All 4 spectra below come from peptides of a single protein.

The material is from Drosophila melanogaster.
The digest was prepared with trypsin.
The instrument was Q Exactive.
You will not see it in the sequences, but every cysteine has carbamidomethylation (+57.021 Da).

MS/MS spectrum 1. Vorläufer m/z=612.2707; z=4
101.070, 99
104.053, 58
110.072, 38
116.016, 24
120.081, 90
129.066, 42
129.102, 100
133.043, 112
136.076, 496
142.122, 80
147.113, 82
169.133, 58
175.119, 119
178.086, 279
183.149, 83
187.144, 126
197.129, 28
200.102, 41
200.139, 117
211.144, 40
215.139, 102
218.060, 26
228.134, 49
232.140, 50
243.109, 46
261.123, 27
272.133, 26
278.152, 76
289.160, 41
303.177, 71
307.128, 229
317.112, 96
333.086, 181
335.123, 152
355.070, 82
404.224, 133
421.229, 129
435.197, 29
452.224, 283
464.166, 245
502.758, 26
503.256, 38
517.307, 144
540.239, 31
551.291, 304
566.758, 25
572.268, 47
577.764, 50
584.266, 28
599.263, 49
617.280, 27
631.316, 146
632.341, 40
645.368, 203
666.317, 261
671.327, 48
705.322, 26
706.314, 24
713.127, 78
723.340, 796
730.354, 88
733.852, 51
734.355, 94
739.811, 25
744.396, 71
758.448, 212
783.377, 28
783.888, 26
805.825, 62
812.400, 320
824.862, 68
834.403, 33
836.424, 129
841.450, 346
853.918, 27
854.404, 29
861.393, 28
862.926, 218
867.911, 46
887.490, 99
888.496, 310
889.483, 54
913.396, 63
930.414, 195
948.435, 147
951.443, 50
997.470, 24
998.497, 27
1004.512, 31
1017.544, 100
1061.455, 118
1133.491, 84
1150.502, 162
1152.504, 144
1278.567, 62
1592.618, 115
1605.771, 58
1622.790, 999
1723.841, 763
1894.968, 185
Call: QDHVHIMSMAQCGDLGDVYNR (99%)
Peak identities:
* 101.07 = a(1)
* 104.05 = immonium M
* 110.07 = immonium H
* 133.04 = immonium C(cam)
* 136.08 = immonium Y
* 175.12 = y(1)
* 272.13 = y(2)-NH3
* 289.16 = y(2)
* 333.09 = internal-CGD
* 435.20 = y(3)-NH3
* 452.22 = y(3)
* 540.24 = b(9)++
* 551.29 = y(4)
* 566.76 = b(10)-H2O++
* 599.26 = b(5)-H2O
* 617.28 = b(5)
* 666.32 = y(5)
* 705.32 = y(6)-H2O
* 706.31 = y(6)-NH3
* 723.34 = y(6)
* 730.35 = b(6)
* 805.83 = b(14)++
* 836.42 = y(7)
* 861.39 = b(7)
* 930.41 = b(8)-H2O
* 948.44 = b(8)
* 951.44 = y(8)
* 1061.46 = b(9)-H2O
* 1133.49 = b(10)-NH3
* 1150.50 = b(10)
* 1278.57 = b(11)
* 1592.62 = b(14)-H2O

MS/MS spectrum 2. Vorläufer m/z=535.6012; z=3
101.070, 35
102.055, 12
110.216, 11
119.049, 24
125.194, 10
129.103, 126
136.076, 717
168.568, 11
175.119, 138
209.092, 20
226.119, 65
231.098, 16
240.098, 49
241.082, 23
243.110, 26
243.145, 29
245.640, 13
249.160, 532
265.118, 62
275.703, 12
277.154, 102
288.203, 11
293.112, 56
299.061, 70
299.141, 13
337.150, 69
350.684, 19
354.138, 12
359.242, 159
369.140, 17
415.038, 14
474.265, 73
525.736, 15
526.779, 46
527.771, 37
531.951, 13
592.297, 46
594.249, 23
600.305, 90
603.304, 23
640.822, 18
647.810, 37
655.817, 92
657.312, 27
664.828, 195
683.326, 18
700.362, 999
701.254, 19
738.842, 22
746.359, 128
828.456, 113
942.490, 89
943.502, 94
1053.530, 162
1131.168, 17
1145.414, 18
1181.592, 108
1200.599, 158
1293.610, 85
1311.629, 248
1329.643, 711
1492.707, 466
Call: LYEEQNKPEDAIR (99%)
Peak identities:
* 101.07 = immonium Q
* 102.06 = immonium E
* 136.08 = immonium Y
* 175.12 = y(1)
* 243.11 = internal-QN
* 243.15 = internal-NK
* 249.16 = a(2)
* 265.12 = internal-YE-CO
* 277.15 = b(2)
* 288.20 = y(2)
* 293.11 = internal-YE
* 350.68 = y(6)++
* 359.24 = y(3)
* 474.27 = y(4)
* 526.78 = y(9)-H2O++
* 600.31 = y(10)++
* 603.30 = y(5)
* 655.82 = y(11)-H2O++
* 664.83 = y(11)++
* 683.33 = y(6)-NH3
* 700.36 = y(6)
* 746.36 = y(12)++
* 828.46 = y(7)
* 942.49 = y(8)
* 1053.53 = y(9)-NH3
* 1181.59 = y(10)-H2O
* 1311.63 = y(11)-NH3

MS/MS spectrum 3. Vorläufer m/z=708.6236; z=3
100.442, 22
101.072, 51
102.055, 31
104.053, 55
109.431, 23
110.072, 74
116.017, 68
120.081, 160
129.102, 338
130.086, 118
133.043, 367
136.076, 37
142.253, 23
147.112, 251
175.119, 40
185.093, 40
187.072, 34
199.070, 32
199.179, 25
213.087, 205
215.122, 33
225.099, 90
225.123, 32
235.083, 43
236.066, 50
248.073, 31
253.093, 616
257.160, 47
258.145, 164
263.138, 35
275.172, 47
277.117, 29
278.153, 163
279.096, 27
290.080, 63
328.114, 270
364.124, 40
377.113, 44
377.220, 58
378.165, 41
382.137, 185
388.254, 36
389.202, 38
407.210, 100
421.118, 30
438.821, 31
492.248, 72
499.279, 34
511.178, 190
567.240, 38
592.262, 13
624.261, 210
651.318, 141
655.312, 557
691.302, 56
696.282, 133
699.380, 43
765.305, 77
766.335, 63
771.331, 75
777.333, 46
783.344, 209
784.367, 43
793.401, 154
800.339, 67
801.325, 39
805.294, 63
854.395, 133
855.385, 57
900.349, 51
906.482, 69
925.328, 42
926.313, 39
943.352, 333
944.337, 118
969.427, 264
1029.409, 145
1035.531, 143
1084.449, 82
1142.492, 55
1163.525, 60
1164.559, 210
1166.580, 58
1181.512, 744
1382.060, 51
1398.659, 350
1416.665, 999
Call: KFMCESCPDDAQYDVMK (99%)
Peak identities:
* 101.07 = immonium Q
* 102.06 = immonium E
* 104.05 = immonium M
* 120.08 = immonium F
* 129.10 = y(1)-H2O
* 130.09 = y(1)-NH3
* 133.04 = immonium C(cam)
* 136.08 = immonium Y
* 147.11 = y(1)
* 278.15 = y(2)
* 328.11 = internal-PDD
* 377.11 = internal-CES
* 377.22 = y(3)
* 378.17 = internal-YDV
* 389.20 = b(3)-H2O
* 407.21 = b(3)
* 421.12 = internal-MCE
* 492.25 = y(4)
* 567.24 = b(4)
* 655.31 = y(5)
* 696.28 = b(5)
* 765.31 = b(6)-H2O
* 766.34 = y(6)-NH3
* 925.33 = b(7)-H2O
* 926.31 = b(7)-NH3
* 943.35 = b(7)
* 969.43 = y(8)
* 1084.45 = y(9)
* 1181.51 = y(10)
Probable second peptide in the scan: DHEEIFEEIQK/2 at m/z 708.83, with b(2) 253.09, y(2) 275.17, b(3) 382.14, y(3) 388.25, b(4) 511.18, b(5) 624.26, b(6) 771.33, y(6) 793.40, b(8) 1029.41, y(8) 1035.53, b(9) 1142.49

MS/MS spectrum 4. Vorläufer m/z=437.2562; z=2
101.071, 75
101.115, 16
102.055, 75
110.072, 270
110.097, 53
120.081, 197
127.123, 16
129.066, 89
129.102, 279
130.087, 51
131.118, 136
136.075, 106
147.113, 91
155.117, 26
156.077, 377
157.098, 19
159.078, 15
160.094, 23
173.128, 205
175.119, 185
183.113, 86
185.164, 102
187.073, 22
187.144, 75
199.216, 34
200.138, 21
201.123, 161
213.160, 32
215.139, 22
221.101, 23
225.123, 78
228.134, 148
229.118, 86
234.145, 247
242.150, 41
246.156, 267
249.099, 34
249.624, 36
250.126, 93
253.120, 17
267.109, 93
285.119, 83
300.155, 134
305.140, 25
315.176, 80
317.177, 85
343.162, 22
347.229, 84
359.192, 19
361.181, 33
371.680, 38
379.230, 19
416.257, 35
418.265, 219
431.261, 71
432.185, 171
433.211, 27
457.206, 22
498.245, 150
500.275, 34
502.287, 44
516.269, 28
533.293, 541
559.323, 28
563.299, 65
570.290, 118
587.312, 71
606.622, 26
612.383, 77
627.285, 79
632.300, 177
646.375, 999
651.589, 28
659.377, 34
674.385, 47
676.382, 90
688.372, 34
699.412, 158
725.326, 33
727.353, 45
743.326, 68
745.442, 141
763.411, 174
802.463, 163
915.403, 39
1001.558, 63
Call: AGVIDALSK (99%)
Peak identities:
* 101.07 = a(2)
* 129.07 = b(2)
* 129.10 = y(1)-H2O
* 130.09 = y(1)-NH3
* 147.11 = y(1)
* 200.14 = a(3)
* 201.12 = y(4)-NH3++
* 228.13 = b(3)
* 234.15 = y(2)
* 300.16 = internal-IDA
* 315.18 = y(6)-NH3++
* 347.23 = y(3)
* 418.27 = y(4)
* 516.27 = y(5)-NH3
* 533.29 = y(5)
* 646.38 = y(6)
* 745.44 = y(7)
* 802.46 = y(8)

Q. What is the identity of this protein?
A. arginine kinase (Argk3, Q9VF23).

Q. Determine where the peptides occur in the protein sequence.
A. AGVIDALSK (18-26), LYEEQNKPEDAIR (31-43), KFMCESCPDDAQYDVMK (47-63), QDHVHIMSMAQCGDLGDVYNR (318-338).

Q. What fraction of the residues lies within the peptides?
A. 13% of the sequence (60 out of 457 residues).